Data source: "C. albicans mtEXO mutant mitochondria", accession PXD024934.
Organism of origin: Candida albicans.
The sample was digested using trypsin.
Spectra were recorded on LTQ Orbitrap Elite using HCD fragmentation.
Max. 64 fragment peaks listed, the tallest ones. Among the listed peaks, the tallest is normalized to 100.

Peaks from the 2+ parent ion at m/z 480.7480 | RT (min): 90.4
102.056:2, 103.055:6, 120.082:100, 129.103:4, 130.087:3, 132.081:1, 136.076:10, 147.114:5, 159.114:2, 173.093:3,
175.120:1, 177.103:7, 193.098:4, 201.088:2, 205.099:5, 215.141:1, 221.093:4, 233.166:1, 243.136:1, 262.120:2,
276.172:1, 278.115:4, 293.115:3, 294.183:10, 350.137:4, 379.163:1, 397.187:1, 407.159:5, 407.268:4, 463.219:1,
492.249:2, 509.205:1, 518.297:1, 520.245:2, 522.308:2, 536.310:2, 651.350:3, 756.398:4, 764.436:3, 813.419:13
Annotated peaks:
102.056 → Imm-E
120.082 → Imm-F
129.103 → y1-18
130.087 → y1-17
136.076 → Imm-Y
147.114 → y1
177.103 → a2
193.098 → int(GY-28)
205.099 → b2
215.141 → int(EL-28)
221.093 → int(GY)
243.136 → int(EL)
262.120 → b3
276.172 → y2-18
278.115 → int(GGY)
293.115 → int(YE)
294.183 → y2
350.137 → int(GYE)
407.159 → int(GGYE)
407.268 → y3
463.219 → int(GYEL)
518.297 → y4-18
536.310 → y4
756.398 → y6
813.419 → y7
Putative peptide: FGGYELFK [99%]
Calculated monoisotopic mass: 959.4753 Da; Error: +6.4 ppm; Backbone bonds with an ion: 7 of 7; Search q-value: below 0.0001; Taxon: Candida albicans; Observed mass: 959.481 Da; Order not fixed by the main ion series: none